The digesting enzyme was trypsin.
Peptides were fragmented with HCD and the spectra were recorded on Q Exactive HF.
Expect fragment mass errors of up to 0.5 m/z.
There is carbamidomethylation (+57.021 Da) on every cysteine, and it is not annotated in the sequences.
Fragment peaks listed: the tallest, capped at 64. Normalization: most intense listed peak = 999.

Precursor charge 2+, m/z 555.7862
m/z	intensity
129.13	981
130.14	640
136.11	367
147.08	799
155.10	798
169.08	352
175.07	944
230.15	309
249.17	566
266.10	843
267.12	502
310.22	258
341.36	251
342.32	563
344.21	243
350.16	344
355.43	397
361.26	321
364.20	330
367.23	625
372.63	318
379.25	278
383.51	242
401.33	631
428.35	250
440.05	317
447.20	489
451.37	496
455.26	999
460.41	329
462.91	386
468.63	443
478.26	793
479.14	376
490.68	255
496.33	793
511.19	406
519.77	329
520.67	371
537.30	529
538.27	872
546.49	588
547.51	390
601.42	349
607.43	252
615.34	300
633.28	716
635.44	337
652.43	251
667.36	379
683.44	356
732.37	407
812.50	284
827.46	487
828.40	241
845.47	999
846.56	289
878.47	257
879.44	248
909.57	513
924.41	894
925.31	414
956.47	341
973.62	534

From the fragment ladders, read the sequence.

At charge 2+, a precursor m/z of 555.7862 gives a neutral mass of 1109.558 Da.

y series, reading in from the C-terminus, initial value water plus a proton (19.018):
y1 147.08: +128.06 = K/Q
y2 310.22: +163.14 = Y
y3 367.23: +57.01 = G
y4 496.33: +129.10 = E
y5 633.28: +136.95 = H
y6 732.37: +99.09 = V
y7 845.47: +113.10 = L/I
y8 973.62: +128.15 = K/Q
How far from the last y ion to MH+? 136.95 = H

b series, read from the N-terminus, starting from a proton (1.007):
b2 266.10: +265.09 = perhaps H + K/Q (order unknown)
b3 379.25: +113.15 = L/I
b4 478.26: +99.01 = V
b5 615.34: +137.08 = H

Matched to HQLVHEGYK, 1109.562 Da calc. The steps do not tell L from I or K from Q, so the letters chosen there are not shown by the ladders.

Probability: 99%
Peak labels:
y(1): 147.08
y(2): 310.22
y(3): 367.23
y(4): 496.33
y(5): 633.28
y(6): 732.37
y(7): 845.47
y(8): 973.62
b(2): 266.10
b(3): 379.25
b(4): 478.26
b(5): 615.34
y(1)-18: 129.13
imm(Y): 136.11
y(7) isotope: 846.56